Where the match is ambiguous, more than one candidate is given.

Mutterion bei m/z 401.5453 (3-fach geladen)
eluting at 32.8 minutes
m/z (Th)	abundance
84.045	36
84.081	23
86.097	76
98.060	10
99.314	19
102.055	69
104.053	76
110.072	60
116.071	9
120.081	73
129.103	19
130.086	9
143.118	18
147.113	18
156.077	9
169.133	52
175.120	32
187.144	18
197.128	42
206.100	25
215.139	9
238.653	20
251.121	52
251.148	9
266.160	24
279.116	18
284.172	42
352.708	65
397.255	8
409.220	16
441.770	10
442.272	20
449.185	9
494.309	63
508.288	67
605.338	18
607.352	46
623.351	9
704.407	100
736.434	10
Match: MFSTLEPLHK (prob. 99%)
PTMs: none | Explained intensity: 60% | Source protein: Serine/threonine-protein kinase TOR1 (TOR1, P35169) | Taxon: Saccharomyces cerevisiae | Observed mass: 1201.614 Da | Order taken from the database: M1-F2, S3-T4
Fragment annotation: 84.045 imm E-H2O, 84.081 imm K-NH3, 86.097 imm L/I, 102.055 imm E, 104.053 imm M, 110.072 imm H, 120.081 imm F, 129.103 y1-H2O, 130.086 y1-NH3, 147.113 y1, 187.144 internal-TL-CO, 197.128 internal-TL-H2O, 215.139 internal-TL, 251.121 a2, 251.148 internal-LH, 266.160 y2-H2O, 279.116 b2, 284.172 y2, 397.255 y3, 449.185 b4-H2O, 494.309 y4, 605.338 y5-H2O, 623.351 y5, 736.434 y6

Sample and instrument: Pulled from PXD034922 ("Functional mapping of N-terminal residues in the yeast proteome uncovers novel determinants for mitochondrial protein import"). Species sampled: Saccharomyces cerevisiae. Recorded for this sample: strain: BY4741; material: cells; genotype: ARD1-protein A tagged; treatment: bait Ard1p (NatA); extract: IgG affinity purification of translating ribosomes (sel-TRAP). Enzymatic digestion was performed using trypsin. Setup: Q Exactive, HCD.